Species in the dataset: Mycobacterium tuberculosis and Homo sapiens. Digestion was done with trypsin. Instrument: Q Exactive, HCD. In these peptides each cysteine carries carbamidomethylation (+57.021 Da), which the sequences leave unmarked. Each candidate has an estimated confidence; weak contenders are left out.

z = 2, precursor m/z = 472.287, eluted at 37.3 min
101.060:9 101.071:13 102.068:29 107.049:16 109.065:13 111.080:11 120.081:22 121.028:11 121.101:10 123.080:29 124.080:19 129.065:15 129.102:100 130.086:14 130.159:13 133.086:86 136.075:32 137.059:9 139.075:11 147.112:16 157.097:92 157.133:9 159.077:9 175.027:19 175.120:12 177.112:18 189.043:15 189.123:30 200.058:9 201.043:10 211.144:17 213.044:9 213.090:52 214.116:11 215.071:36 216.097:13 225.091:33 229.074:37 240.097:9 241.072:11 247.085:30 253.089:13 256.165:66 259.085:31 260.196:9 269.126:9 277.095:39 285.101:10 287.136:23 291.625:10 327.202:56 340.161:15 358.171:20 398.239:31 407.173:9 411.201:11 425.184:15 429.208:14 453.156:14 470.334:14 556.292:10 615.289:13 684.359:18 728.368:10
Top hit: not identified